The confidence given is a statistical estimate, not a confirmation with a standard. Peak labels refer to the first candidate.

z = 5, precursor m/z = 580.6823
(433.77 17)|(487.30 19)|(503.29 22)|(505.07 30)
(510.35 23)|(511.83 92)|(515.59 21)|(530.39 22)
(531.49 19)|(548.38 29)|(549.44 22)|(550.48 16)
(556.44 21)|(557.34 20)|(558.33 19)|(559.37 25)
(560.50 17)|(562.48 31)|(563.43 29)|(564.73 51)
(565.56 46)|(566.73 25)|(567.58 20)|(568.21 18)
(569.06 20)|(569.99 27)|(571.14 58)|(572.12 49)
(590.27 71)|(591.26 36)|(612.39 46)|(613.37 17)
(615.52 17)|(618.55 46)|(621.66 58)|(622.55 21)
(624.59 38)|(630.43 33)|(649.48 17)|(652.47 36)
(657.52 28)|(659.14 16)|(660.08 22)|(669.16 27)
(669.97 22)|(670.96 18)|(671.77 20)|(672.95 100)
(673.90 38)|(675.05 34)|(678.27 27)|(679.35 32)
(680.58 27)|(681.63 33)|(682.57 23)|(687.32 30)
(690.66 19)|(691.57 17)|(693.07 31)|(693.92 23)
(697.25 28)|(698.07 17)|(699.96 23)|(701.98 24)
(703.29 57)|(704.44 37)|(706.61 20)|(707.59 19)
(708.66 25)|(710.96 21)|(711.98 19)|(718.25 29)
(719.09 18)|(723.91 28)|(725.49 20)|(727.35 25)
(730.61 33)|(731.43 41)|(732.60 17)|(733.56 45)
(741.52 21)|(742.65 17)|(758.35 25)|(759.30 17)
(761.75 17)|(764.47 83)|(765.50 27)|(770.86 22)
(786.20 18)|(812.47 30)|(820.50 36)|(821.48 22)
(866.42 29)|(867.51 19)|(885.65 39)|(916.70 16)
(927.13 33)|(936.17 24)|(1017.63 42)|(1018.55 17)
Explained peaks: 503.29 (y4); 590.27 (y5 +S); 703.29 (y6 +L); 866.42 (y7 +Y); 758.35 (b7); 764.47 (b13^2); 936.17 (b16^2 +IET); 1017.63 (b17^2 +Y); 885.65 (b15^2 or b22^3); 591.26 (y5 13C); 867.51 (y7 13C)
Likeliest peptide: LATDKNDPHLC(cam)DFIETYYLSEQVK
Probability correct: 0.90
Next best: n/a
Formula: C129H195N31O43S
Calculated monoisotopic mass: 2898.3746 Da
Intensity explained: 15%
Cleavages seen: 7 of 23
Species: Mus musculus
Residues the ladder does not order: L1-D7, P8-F13, I14-T16, E21-K24

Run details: Organism: Mus musculus. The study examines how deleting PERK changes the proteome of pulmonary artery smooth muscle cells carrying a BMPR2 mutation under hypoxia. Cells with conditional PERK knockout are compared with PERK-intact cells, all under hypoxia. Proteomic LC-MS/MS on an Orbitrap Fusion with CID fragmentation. Protein cleavage by trypsin. The mass spectrometer was Orbitrap Fusion ETD. Fragment masses are of low resolution, good to about 0.5 m/z.